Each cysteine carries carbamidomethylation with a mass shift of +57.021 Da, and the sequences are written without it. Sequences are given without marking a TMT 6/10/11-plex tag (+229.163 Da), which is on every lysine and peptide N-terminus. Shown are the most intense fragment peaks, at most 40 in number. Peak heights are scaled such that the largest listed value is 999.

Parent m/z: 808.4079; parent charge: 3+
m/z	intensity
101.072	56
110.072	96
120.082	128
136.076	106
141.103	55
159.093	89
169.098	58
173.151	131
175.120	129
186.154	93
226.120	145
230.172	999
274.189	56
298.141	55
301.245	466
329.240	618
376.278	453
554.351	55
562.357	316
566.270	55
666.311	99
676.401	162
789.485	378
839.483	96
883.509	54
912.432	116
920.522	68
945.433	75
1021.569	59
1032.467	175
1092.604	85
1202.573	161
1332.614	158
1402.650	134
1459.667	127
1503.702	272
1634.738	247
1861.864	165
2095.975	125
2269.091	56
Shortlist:
* VGYVASGASSGLLSM(ox)M(ox)LSEFR: 0.90
Molecular formula: C102[13C]4H172N25[15N]O34S2
Explained intensity: 44%
Cleavages seen: 6 of 20
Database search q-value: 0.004
Order not shown by the fragments: G2-S9, S10-L13, M15-S18, E19-F20
Annotated peaks:
101.072	56	none
110.072	96	none
120.082	128	F immonium
136.076	106	Y immonium
141.103	55	none
159.093	89	none
169.098	58	none
173.151	131	none
175.120	129	y1
186.154	93	none
226.120	145	y3^2+
230.172	999	intact tag
274.189	56	none
298.141	55	none
301.245	466	a1
329.240	618	b1
376.278	453	none
554.351	55	none
562.357	316	none
566.270	55	none
666.311	99	none
676.401	162	none
789.485	378	none
839.483	96	none
883.509	54	none
912.432	116	none
920.522	68	none
945.433	75	y7
1021.569	59	b9
1032.467	175	y8
1092.604	85	none
1202.573	161	none
1332.614	158	none
1402.650	134	y12
1459.667	127	none
1503.702	272	none
1634.738	247	none
1861.864	165	none
2095.975	125	none
2269.091	56	none

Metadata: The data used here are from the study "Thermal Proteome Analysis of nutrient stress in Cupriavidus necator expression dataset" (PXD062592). The analysed material came from Cupriavidus necator H16. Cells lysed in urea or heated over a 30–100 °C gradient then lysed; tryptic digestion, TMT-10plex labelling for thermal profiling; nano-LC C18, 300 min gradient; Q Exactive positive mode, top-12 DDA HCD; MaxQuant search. Conditions of this sample: strain: H16; material: cells. Enzymatic digestion was performed using trypsin. The peptides were measured on Q Exactive. The software merged each recognised isotope cluster into one peak at charge 1.